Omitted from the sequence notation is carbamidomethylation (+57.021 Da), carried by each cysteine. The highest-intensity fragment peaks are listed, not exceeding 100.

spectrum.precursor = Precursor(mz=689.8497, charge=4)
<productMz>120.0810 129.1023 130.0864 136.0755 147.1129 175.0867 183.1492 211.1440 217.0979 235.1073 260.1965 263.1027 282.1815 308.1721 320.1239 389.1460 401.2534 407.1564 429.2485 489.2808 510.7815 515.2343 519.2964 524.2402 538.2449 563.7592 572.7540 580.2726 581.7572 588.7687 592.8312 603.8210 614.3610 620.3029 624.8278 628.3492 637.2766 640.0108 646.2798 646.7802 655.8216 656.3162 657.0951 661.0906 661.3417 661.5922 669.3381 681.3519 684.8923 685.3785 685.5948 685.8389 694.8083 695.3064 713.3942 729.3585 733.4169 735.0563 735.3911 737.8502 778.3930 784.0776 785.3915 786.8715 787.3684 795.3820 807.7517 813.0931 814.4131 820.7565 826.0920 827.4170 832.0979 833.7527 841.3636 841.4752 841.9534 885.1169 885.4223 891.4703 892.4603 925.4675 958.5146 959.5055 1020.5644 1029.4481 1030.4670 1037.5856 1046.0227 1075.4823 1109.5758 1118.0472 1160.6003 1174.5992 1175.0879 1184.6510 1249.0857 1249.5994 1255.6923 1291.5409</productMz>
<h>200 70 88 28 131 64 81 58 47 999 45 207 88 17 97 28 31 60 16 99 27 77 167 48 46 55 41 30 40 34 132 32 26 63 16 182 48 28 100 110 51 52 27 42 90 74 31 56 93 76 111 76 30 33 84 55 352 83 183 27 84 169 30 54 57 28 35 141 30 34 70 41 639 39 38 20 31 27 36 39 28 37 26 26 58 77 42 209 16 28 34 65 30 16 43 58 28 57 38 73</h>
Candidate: DFGSFMRPHSEPLAFPARPGGAGNIK
ID confidence: high
Modifications: none
Explained intensity: 73%
Bond coverage: 16 of 25
From protein: Heat shock protein beta-7 (HSPB7, Q9UBY9)
Position in protein: 51-76
Observed mass: 2755.370 Da
Fragment assignments: imm(F) = 120.0810, y(1)-H2O = 129.1023, y(1)-NH3 = 130.0864, y(1) = 147.1129, internal-PL-CO = 183.1492, internal-PL = 211.1440, a(2) = 235.1073, y(2) = 260.1965, b(2) = 263.1027, internal-PLA = 282.1815, b(3) = 320.1239, b(4)-H2O = 389.1460, b(4) = 407.1564, internal-PLAF = 429.2485, y(15)+++ = 489.2808, y(11)-NH3++ = 510.7815, y(11)++ = 519.2964, b(9)++ = 538.2449, b(10)-H2O++ = 572.7540, b(10)++ = 581.7572, y(12)++ = 592.8312, y(13)++ = 628.3492, b(11)-H2O++ = 637.2766, b(11)++ = 646.2798, b(11)++ isotope = 646.7802, y(25)++++ = 661.0906, y(25)++++ isotope = 661.3417, y(25)++++ 2nd isotope = 661.5922, y(14)++ = 684.8923, parent-NH3++++ = 685.5948, b(12)++ = 694.8083, b(12)++ isotope = 695.3064, y(8) = 713.3942, y(15)++ = 733.4169, y(21)+++ = 735.0563, y(21)+++ isotope = 735.3911, y(22)+++ = 784.0776, b(14)++ = 786.8715, b(14)++ isotope = 787.3684, y(23)+++ = 813.0931, y(24)+++ = 832.0979, b(7) = 841.3636, y(19)++ = 958.5146, y(11)-NH3 = 1020.5644, y(11) = 1037.5856, b(9) = 1075.4823, y(12) = 1184.6510, b(24)++ = 1249.0857, y(13) = 1255.6923

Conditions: This sample is of Homo sapiens origin. Fragmentation type: HCD.